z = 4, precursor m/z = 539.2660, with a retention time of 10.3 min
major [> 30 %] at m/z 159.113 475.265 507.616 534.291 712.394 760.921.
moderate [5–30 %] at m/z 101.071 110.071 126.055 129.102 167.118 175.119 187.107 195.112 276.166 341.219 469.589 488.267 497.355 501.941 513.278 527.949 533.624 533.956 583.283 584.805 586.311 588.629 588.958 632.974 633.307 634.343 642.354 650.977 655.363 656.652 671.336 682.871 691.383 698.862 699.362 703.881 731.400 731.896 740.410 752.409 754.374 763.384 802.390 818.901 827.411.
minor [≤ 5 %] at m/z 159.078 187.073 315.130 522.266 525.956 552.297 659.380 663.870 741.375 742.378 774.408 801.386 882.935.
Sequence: SVADQQEEVKEHDQKIDR - almost certain
Modified residues: none
Mass error: +0.0 ppm
Bond coverage: 10 of 17
Source protein: Chromosome partition protein Smc (Amuc_0706, B2UQ08)
Protein's organism: Akkermansia muciniphila
Measured neutral mass: 2153.035 Da
Residues the ladder does not order: S1-V2, D4-Q5, K10-H12, Q14-D17
Ion assignments:
ion	m/z
a(2)	159.113
y(16)+++	656.652
y(1)	175.119
y(12)++	763.384
b(2)	187.107
y(10)++	634.343
y(13)-NH3++	818.901
y(13)++	827.411
y(15)+++ isotope	633.307
Imm-H	110.071
y(15)+++	632.974
Imm-Q	101.071
y(5)-NH3	642.354
y(9)++	584.805
y(11)++ isotope	699.362
y(11)++	698.862
y(12)-H2O++	754.374
y(5)	659.380
y(14)-NH3++	882.935
y(6)	774.408
int. ADQ	315.130

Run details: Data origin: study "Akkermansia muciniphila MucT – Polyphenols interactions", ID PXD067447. Source species: Akkermansia muciniphila ATCC BAA-835. The enzyme used for digestion was trypsin. MS/MS on Orbitrap Exploris 480, fragmentation by HCD.